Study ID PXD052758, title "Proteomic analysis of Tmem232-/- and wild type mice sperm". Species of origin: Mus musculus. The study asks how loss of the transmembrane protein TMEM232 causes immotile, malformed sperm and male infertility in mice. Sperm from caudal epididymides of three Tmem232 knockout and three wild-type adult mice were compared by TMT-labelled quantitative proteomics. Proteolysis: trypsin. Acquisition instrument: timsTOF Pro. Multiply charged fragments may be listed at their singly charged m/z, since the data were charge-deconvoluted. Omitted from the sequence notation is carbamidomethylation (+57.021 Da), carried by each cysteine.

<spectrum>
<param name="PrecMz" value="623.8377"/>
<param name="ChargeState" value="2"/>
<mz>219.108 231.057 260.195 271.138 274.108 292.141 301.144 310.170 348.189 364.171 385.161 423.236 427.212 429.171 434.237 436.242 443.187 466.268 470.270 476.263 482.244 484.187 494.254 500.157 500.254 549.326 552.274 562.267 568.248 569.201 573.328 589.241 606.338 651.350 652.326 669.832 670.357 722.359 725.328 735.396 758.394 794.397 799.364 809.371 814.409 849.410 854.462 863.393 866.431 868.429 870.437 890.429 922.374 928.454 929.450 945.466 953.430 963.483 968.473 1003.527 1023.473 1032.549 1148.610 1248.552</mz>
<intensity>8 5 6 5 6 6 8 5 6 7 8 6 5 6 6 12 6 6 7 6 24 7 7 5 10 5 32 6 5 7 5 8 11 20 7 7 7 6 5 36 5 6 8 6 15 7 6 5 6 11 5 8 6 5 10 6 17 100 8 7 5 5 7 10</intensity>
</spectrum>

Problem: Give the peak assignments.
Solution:
mz,ion
436.242,y4
549.326,y5
735.396,y7
866.431,y8
963.483,y9
482.244,y9++
849.410,y8-NH3
945.466,y9-H2O

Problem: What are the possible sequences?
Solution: VAIPMEGLSTTK
Confidence in the match: 99%

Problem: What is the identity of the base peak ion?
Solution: The peak at m/z 963.483 is the ion y9, which here means the last 9 residues (PMEGLSTTK), charge 1+.

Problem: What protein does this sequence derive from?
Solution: Predicted gene 15229 (Gm15229, A0ABJ3HNY8), residues 65 to 76.